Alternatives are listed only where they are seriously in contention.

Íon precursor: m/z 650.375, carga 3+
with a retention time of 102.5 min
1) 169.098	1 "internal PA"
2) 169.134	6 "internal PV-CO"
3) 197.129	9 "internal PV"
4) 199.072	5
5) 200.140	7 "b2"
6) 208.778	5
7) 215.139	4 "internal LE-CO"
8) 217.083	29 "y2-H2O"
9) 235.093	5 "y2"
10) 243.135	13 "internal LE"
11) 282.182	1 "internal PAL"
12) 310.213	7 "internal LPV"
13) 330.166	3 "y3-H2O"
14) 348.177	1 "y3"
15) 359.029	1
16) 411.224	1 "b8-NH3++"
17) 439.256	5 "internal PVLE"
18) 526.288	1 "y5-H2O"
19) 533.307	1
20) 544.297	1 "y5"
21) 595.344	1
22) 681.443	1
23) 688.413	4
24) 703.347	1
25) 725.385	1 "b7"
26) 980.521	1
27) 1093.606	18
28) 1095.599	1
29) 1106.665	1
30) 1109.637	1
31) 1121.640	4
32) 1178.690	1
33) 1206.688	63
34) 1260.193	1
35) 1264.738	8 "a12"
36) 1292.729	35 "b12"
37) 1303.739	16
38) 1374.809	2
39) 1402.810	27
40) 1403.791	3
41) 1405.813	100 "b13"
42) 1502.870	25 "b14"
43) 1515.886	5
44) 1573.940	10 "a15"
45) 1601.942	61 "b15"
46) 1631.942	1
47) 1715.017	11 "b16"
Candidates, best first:
- AKPALEDLRQGLLPVLES | 90%
PTMs: none
Molecular formula: C87H149N23O27
Theoretical neutral mass: 1948.0993 Da
Matched intensity: 68%
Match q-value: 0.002
Precursor neutral mass: 1948.103 Da
Order not fixed by the main ion series: A1-K2, P3-D7, L8-L12, E17-S18

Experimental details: Sample source (organism): Homo sapiens. Recorded for this sample: material: ovarian tumor tissue; clinical group: high-grade serous ovarian carcinoma; extract: MHC class I immunoprecipitated peptides (W6/32). The peptides under study were measured in the absence of a protease digestion step. Data were collected on Q Exactive HF.